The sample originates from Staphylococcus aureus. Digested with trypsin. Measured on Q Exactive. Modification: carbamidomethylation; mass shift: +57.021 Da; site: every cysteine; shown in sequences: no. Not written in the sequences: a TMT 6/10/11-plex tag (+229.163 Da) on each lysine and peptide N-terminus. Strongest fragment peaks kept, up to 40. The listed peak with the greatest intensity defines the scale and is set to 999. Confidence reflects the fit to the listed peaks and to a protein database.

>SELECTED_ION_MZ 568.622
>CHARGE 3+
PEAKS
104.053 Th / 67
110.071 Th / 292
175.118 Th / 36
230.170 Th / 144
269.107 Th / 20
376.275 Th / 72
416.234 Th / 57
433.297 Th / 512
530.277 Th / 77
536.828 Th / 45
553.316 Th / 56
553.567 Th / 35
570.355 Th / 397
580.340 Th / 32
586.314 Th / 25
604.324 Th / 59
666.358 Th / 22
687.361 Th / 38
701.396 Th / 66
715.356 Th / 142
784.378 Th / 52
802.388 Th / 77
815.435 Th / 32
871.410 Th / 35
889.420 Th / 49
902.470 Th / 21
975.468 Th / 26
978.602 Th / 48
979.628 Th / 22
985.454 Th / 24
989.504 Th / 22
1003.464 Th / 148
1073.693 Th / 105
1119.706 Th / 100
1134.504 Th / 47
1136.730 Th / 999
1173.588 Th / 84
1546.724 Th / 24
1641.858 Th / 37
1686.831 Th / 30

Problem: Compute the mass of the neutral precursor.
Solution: With 1.00728 as the proton mass, (m/z − 1.00728) × 3 = 1702.844 Da.

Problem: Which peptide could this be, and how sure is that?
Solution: GENGQSSNMHGK (confidence 99%)

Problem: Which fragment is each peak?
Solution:
m/z 104.05: immonium M
m/z 110.07: immonium H
m/z 230.17: cleaved tag
m/z 269.11: int. MH
m/z 376.28: y1
m/z 416.23: b2
m/z 433.30: y2
m/z 530.28: b3
m/z 570.36: y3
m/z 687.36: a5
m/z 701.40: y4
m/z 715.36: b5
m/z 784.38: b6-H2O
m/z 802.39: b6
m/z 815.44: y5
m/z 871.41: b7-H2O
m/z 889.42: b7
m/z 902.47: y6
m/z 975.47: a8
m/z 985.45: b8-H2O
m/z 989.50: y7
m/z 1003.46: b8
m/z 1134.50: b9

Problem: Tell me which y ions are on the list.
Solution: y1, y2, y3, y4, y5, y6 and y7.

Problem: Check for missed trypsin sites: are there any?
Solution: Count: 0.

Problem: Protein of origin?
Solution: GTPase Obg (obg, Q99TK9), residues 69 to 80.

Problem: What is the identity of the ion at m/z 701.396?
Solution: m/z 701.396 is labelled y4, which refers to the last 4 residues (MHGK), charge 1+.